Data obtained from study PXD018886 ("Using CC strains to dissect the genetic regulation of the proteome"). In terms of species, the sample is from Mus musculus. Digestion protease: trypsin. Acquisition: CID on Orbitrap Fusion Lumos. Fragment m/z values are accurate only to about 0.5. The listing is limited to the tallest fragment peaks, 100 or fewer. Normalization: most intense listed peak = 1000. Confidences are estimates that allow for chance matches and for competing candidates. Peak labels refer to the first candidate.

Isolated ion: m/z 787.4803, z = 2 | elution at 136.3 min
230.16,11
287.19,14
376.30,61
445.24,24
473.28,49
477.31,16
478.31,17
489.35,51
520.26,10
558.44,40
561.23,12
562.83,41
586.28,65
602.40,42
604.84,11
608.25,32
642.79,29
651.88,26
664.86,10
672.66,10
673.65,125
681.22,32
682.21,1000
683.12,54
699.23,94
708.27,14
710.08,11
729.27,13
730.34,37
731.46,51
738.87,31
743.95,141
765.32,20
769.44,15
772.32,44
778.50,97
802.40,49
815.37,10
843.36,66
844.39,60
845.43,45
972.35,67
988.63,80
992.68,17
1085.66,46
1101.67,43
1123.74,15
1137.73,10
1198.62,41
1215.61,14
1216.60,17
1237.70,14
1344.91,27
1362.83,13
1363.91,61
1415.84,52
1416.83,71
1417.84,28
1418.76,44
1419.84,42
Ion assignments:
- 287.19: b1
- 376.30: y1
- 445.24: a2
- 473.28: b2
- 489.35: y2
- 558.44: a3
- 586.28: b3
- 602.40: y3
- 731.46: y4
- 772.32: b4
- 778.50: p-H2O 2+
- 802.40: y5
- 843.36: b5
- 972.35: b6
- 988.63: y6
- 1085.66: b7
- 1101.67: y7
- 1198.62: b8
Potential peptides:
* [TMT6plex]-GWLWAEILK[TMT6plex] (confident, 99%)
PTMs: a TMT 6/10/11-plex tag on the N-terminus and a TMT 6/10/11-plex tag on K9
Formula: C72[13C]8H122N14[15N]2O16
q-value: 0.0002
Source protein: THO complex subunit 6 homolog (Thoc6, Q5U4D9)
Species: Mus musculus
Precursor neutral mass: 1572.946 Da
Residues the ladder does not order: none